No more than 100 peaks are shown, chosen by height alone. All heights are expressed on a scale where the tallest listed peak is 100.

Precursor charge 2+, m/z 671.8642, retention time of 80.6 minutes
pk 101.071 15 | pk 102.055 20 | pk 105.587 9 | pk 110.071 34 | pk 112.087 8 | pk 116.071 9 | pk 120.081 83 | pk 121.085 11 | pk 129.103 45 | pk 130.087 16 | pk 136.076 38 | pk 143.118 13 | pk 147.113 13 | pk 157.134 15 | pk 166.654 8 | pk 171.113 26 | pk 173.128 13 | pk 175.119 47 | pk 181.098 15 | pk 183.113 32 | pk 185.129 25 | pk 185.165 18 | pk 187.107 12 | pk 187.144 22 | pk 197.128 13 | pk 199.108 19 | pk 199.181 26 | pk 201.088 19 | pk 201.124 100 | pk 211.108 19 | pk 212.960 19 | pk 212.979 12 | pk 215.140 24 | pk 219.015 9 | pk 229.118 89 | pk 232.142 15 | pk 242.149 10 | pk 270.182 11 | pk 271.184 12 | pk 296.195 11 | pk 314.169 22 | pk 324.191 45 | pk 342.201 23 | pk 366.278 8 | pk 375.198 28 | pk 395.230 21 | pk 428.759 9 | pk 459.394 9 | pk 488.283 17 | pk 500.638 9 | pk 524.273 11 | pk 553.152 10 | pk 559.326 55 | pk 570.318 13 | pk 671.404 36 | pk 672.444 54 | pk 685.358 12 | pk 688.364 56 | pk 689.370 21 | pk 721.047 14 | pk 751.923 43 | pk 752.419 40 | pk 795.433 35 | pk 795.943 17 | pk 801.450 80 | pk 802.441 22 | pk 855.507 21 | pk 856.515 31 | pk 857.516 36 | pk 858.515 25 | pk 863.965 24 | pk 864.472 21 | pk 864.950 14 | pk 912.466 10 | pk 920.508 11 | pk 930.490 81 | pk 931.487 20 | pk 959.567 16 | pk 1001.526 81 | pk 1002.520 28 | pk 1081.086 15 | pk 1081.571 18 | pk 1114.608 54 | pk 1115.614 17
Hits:
* EVLAELEALE(me)GR (good, 90%)
Chemical formula: C58H99N15O21
Theoretical neutral mass: 1341.7140 Da
Error: -0.1 ppm
Explained intensity: 46%
Bond coverage: 10 of 11
Order not shown by the fragments: E1-V2
Annotation:
* 175.119 = y1
* 232.142 = y2
* 375.198 = y3
* 488.283 = y4
* 559.326 = y5
* 688.364 = y6
* 801.450 = y7
* 930.490 = y8
* 1001.526 = y9
* 1114.608 = y10
* 229.118 = b2
* 342.201 = b3
* 912.466 = y8-H2O
* 211.108 = b2-H2O
* 324.191 = b3-H2O
* 395.230 = b4-H2O
* 524.273 = b5-H2O
* 102.055 = a1
* 201.124 = a2
* 157.134 = int(LA-CO)
* 185.129 = int(LA)
* 201.088 = int(AE)
* 314.169 = int(LAE)
* 112.087 = Imm-R-NH3
* 689.370 = y6 iso1
* 931.487 = y8 iso1
* 1115.614 = y10 iso1

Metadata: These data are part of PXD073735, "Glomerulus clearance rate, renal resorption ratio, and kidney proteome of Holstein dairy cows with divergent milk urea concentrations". Sample source (organism): Bos taurus. Recorded for this sample: strain: German Holstein; material: kidney cortex and medulla; medium: total mixed ration, 15% crude protein. The digestion used trypsin. The data come from Q Exactive HF.